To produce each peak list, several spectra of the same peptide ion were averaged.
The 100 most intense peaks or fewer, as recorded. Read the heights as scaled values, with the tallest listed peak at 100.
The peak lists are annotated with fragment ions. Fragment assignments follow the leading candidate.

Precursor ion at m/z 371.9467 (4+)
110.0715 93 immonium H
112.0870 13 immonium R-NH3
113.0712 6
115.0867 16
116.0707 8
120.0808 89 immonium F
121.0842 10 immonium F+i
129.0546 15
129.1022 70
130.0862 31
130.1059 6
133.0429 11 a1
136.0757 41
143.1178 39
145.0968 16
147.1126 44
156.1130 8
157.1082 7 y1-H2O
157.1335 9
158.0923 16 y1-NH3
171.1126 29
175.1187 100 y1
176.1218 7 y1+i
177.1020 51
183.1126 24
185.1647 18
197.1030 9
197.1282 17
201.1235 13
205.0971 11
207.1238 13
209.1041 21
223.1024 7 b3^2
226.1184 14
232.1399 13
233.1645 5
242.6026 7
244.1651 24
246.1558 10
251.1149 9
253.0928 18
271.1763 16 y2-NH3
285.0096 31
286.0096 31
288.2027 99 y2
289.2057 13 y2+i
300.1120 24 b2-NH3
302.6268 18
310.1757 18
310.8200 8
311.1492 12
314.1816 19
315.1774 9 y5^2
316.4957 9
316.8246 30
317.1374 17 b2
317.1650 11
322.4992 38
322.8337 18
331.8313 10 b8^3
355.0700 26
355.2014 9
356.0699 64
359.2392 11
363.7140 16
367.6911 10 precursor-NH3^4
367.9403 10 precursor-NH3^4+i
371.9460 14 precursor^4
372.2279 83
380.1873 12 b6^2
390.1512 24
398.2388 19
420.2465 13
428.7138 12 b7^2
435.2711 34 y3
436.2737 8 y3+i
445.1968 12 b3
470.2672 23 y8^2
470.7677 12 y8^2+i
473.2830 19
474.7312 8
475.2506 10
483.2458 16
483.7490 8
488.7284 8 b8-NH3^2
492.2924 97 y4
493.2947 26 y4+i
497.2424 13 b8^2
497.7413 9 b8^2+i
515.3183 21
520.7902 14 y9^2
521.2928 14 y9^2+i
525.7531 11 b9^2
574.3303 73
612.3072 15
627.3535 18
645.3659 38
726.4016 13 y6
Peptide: C[+57.0215]RQTGRPHGFLR
Confidence: secure
Chemical formula: C62H101N25O16S | Backbone bonds with an ion: 9 of 11 | Source protein: Small ribosomal subunit protein uS14 (rpsN, P0AG59) | Position in protein: 64-75 | Taxon: Escherichia coli

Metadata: The sample is from Escherichia coli. The data were collected using HCD fragmentation.